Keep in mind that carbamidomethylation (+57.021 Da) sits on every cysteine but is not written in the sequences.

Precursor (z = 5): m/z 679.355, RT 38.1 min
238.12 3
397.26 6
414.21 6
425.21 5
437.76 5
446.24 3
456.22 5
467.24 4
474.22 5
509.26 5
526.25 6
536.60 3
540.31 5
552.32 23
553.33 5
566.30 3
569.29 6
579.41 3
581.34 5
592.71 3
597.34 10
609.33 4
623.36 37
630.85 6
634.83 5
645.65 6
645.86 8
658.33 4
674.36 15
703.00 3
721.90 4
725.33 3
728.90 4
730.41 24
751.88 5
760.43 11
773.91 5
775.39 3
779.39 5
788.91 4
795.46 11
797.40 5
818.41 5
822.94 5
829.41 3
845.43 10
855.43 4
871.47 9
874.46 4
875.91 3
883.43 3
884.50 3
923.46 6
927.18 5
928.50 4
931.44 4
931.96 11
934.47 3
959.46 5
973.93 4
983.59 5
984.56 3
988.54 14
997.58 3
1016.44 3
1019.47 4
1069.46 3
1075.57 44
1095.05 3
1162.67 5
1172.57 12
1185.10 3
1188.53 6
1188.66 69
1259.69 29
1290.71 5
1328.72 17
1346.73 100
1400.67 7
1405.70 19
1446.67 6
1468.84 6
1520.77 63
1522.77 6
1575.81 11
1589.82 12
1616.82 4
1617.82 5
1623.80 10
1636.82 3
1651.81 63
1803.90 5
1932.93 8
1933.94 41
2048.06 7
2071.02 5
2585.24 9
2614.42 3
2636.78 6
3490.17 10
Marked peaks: none
Proposed peptide: no reliable match
Observed mass: 3391.739 Da

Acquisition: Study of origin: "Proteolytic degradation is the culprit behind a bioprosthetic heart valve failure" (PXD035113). Material from Homo sapiens was analysed. The enzyme used for digestion was trypsin. Instrument | maXis.